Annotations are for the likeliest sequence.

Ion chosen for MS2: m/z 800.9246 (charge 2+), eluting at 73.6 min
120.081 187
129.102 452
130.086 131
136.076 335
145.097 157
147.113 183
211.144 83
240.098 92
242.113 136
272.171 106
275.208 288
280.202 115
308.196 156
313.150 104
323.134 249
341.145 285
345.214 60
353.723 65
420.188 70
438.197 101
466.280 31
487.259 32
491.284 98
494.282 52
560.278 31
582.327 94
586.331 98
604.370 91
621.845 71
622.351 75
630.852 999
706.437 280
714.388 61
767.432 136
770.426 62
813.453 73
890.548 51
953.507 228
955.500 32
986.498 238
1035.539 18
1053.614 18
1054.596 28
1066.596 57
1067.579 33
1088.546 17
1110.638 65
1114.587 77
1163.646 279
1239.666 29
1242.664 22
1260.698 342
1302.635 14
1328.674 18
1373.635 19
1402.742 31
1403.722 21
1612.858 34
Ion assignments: y10^2 = 630.852; y1-H2O = 129.102; y10 = 1260.698; immonium Y = 136.076; y2 = 275.208; b4 = 341.145; y9 = 1163.646; b4-H2O = 323.134; y7 = 953.507; y1 = 147.113; int PPI = 308.196; y6 = 767.432; y1-NH3 = 130.086; a4 = 313.150; b5 = 438.197; y4 = 491.284; y9^2 = 582.327; b3 = 240.098; y5 = 604.370; int PI = 211.144; y10-H2O^2 isotope = 622.351; y10-H2O^2 = 621.845; b5-H2O = 420.188; int PPIWYL = 770.426; y8 = 1066.596
Leading candidate: (-17.03)-QGATPPIWYLTDKK (high)
Modifications: cyclisation to pyroglutamate on the N-terminus | Formula: C76H113N17O21 | Share of listed intensity explained: 69% | Protein match: Double-stranded RNA-specific adenosine deaminase (Adar, Q99MU3) | Residues: 299-312 | Taxon: Mus musculus | Observed mass: 1599.835 Da | Stretches of unproven order: Q1-A3, T11-D12
Apparently also in the isolation window: TTGIVM(+15.99)DSGDGVTHTVPIYEGYALPHAILR, 4+, precursor 800.66. Ions: y6 = 706.437; y9 = 1053.614; y10 = 1110.638; y12 = 1402.742

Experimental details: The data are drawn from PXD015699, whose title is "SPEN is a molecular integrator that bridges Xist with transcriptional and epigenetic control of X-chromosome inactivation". The sample material stems from Mus musculus. Conditions of this sample: material: nuclear extract; extract: GFP-trap immunoprecipitate. The digestion used trypsin. Spectra were recorded on Q Exactive HF-X using HCD fragmentation.